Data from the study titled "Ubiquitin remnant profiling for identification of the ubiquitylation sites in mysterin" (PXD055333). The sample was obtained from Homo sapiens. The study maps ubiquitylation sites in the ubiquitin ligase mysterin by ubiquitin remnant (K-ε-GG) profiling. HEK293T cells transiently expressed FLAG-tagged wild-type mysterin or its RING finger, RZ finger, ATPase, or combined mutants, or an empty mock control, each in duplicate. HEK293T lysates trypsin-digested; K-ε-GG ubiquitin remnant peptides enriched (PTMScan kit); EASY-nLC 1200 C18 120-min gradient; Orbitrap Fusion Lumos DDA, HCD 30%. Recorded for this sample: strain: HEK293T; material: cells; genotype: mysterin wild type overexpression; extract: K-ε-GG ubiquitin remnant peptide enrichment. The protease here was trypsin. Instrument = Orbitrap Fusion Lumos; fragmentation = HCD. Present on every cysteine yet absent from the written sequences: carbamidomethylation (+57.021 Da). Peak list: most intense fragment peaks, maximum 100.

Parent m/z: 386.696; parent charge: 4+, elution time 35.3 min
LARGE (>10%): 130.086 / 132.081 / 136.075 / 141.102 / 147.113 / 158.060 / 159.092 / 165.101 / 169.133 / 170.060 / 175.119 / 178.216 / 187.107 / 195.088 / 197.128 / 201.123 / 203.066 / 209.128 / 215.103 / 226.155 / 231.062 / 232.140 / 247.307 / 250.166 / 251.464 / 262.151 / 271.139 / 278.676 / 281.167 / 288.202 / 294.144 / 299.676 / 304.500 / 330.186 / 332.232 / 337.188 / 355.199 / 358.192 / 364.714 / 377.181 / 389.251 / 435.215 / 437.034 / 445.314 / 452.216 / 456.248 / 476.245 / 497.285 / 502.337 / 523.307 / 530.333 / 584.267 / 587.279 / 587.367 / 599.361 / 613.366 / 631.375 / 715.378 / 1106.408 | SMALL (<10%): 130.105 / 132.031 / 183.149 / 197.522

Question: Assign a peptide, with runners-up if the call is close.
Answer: KPENDDDVEIK[GG]K - 0.99

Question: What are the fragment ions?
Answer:
130.086: y1-NH3+
147.113: y1+
209.128: b2-NH3+
226.155: b2+
337.188: b3-H2O+
355.199: b3+
389.251: y2+
452.216: b4-NH3+
502.337: y3+
584.267: b5+
613.366: y4-H2O+
631.375: y4+

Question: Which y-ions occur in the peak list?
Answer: y1, y2, y3 and y4.

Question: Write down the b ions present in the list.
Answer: b2, b3 and b5.